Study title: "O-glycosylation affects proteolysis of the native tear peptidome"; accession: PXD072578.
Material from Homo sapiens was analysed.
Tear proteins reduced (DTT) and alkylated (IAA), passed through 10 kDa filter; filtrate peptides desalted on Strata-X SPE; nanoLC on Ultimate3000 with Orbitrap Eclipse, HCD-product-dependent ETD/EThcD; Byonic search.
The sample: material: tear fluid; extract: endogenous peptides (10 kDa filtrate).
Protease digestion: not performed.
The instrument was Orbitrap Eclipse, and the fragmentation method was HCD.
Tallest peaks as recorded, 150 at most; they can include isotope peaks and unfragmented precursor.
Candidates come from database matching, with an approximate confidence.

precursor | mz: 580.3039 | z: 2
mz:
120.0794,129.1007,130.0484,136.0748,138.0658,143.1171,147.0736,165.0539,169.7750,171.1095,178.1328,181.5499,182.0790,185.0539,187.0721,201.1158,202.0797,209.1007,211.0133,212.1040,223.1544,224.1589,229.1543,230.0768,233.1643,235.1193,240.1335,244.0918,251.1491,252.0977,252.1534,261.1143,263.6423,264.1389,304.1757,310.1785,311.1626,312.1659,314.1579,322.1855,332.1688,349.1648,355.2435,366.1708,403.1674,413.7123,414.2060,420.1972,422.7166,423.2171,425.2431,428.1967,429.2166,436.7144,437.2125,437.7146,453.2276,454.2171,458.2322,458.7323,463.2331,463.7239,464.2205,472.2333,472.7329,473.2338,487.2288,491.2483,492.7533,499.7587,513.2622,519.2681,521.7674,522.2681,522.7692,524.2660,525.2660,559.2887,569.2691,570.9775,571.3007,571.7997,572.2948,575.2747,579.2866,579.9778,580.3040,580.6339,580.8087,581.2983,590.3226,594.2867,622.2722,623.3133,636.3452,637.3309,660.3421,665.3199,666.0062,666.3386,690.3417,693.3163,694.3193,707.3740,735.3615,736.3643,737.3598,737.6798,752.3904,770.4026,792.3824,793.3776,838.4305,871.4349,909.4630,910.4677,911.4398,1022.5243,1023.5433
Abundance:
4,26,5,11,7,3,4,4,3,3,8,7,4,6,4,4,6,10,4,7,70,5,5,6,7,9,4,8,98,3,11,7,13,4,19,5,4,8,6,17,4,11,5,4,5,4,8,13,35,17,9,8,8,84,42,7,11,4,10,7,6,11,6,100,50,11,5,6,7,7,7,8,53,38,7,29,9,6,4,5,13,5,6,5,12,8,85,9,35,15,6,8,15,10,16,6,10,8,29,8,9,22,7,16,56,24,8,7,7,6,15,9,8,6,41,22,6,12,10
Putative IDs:
  HLAMAPNHAVV: firm
Modified residues: none | Backbone bonds with an ion: 9 of 10 | Organism: Homo sapiens | Neutral mass: 1158.593 Da
Peaks accounted for: {"212.1040": "int PN", "223.1544": "a2", "224.1589": "a2 isotope", "251.1491": "b2", "252.1534": "b2 isotope", "304.1757": "b3-H2O", "311.1626": "b6²⁺", "322.1855": "b3", "349.1648": "int PNH", "420.1972": "int APNH", "428.1967": "b8-NH3²⁺", "436.7144": "b8²⁺", "437.2125": "b8²⁺ isotope", "437.7146": "b8²⁺ 2nd isotope", "453.2276": "b4", "463.2331": "b9-H2O²⁺", "463.7239": "b9-NH3²⁺", "472.2333": "b9²⁺", "472.7329": "b9²⁺ isotope", "473.2338": "b9²⁺ 2nd isotope", "519.2681": "int PNHAV", "521.7674": "b10²⁺", "522.2681": "b10²⁺ isotope", "522.7692": "b10²⁺ 2nd isotope", "524.2660": "b5", "525.2660": "b5 isotope", "571.3007": "prec-H2O²⁺", "571.7997": "prec-H2O²⁺ isotope", "580.3040": "prec²⁺", "580.8087": "prec²⁺ isotope", "636.3452": "y6", "735.3615": "b7", "736.3643": "b7 isotope", "838.4305": "y8", "909.4630": "y9", "910.4677": "y9 isotope"}